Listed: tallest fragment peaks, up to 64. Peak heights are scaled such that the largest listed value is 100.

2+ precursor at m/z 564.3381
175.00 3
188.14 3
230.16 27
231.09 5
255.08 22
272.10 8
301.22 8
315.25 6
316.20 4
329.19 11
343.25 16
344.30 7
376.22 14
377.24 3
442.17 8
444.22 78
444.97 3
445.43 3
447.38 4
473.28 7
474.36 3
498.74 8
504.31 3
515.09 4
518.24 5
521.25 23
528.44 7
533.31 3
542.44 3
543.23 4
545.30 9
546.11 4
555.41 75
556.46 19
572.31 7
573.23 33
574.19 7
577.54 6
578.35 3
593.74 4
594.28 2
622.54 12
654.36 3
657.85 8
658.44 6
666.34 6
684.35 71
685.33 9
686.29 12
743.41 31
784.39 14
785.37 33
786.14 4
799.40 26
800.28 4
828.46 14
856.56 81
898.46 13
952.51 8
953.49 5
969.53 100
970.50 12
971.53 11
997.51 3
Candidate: [TMT6plex]-VDEIGLPR (prob. 99%)
Modified residues: a TMT 6/10/11-plex tag on the N-terminus
Precursor mass error: +6.0 ppm
Explained intensity: 47%
Cleavages seen: 7 of 7
Protein: Lactaldehyde dehydrogenase (aldA, P25553)
Position in protein: 192-199
Precursor neutral mass: 1126.662 Da
Peptide ends: one end was not made by the enzyme
Residues whose order the peaks leave open: none
Peaks accounted for: 175.00 -> y1, 255.08 -> y2-NH3, 272.10 -> y2, 301.22 -> a1, 329.19 -> b1, 442.17 -> y4, 444.22 -> b2, 545.30 -> a3, 573.23 -> b3, 574.19 -> b3 isotope, 658.44 -> a4, 666.34 -> y6-H2O, 684.35 -> y6, 685.33 -> y6 isotope, 686.29 -> b4, 743.41 -> b5, 799.40 -> y7, 800.28 -> y7 isotope, 828.46 -> a6, 856.56 -> b6, 953.49 -> b7

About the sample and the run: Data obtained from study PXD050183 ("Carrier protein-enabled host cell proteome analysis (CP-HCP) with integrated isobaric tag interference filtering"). The specimen is from Escherichia coli. Experimental condition: strain: DH5-alpha; material: cell lysate digest; medium: LB broth. Digested with trypsin. The peptide ions were fragmented by CID; the mass spectrometer was Orbitrap Fusion. MS2 resolution: low (0.5 m/z tolerance).